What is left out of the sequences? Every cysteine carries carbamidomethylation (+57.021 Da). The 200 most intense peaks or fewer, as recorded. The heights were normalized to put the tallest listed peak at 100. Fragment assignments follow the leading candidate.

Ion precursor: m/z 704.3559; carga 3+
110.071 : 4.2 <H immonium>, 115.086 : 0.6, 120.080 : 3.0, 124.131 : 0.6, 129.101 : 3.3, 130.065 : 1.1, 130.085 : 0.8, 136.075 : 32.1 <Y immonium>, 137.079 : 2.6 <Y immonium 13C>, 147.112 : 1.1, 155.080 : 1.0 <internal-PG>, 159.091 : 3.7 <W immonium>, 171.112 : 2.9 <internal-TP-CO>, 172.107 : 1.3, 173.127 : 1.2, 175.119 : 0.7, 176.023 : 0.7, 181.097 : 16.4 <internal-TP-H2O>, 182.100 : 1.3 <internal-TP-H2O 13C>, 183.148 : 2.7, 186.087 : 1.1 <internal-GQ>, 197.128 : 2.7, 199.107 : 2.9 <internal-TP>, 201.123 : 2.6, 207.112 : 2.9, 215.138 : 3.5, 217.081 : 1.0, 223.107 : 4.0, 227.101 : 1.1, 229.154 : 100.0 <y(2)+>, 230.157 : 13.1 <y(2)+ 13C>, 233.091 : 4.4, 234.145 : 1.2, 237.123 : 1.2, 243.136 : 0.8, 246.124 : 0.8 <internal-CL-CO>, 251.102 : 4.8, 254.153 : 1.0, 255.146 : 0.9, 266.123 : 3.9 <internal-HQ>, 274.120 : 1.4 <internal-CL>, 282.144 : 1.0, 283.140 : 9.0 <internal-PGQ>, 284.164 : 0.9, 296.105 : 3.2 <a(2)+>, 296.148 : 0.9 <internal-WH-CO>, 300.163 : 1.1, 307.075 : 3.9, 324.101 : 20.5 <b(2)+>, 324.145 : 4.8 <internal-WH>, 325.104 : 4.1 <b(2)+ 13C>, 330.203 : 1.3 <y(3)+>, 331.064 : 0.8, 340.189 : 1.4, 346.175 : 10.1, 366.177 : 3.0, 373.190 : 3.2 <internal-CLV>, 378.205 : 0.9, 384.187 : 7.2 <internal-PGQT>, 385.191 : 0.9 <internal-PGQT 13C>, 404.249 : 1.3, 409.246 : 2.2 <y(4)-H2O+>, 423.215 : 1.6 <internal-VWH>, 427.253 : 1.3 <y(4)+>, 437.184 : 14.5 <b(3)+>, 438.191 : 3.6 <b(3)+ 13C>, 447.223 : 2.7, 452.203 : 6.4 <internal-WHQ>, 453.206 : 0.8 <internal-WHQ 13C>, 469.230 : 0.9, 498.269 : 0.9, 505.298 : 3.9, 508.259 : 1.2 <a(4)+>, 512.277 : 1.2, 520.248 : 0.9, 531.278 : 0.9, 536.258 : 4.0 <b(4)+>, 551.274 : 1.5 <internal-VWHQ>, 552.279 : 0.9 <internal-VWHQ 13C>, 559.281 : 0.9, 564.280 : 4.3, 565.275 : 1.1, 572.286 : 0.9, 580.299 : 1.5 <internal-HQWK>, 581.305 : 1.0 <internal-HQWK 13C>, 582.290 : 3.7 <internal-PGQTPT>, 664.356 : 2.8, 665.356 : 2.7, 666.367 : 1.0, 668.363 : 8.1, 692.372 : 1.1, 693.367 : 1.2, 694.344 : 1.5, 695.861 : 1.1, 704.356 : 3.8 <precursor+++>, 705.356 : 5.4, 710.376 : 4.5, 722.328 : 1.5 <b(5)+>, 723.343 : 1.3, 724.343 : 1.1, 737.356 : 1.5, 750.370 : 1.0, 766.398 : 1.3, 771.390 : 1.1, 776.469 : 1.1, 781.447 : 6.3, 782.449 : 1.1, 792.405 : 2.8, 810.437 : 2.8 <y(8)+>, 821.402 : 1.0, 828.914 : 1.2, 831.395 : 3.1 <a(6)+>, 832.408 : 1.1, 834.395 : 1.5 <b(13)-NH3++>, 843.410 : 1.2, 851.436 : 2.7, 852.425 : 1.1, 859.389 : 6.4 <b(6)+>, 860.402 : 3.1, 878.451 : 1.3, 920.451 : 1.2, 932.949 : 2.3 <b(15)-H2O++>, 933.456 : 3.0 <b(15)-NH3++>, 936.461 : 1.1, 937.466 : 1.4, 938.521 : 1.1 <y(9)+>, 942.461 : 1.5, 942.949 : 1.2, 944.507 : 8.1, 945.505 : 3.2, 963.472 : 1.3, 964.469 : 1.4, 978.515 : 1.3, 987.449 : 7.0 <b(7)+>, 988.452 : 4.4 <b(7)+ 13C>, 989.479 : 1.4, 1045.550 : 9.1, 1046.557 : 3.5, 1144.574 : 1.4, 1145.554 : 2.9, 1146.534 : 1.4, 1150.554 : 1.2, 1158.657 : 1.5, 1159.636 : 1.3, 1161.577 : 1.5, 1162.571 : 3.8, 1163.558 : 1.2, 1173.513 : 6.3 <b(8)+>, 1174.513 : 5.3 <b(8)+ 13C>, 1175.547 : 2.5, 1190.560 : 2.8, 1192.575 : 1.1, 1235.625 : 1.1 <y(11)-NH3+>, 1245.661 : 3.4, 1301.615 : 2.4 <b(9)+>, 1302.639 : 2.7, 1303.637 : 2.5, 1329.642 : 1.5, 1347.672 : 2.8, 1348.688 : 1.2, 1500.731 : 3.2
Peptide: YCLVWHQWKPGQTPTPL (prob. 0.99)
Mass error: +0.0 ppm; Backbone bonds with an ion: 11 of 16; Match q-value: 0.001; Peptide ends: one end was not made by the enzyme

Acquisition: Digestion was done with trypsin. Run on Orbitrap Fusion Lumos, fragmented with HCD.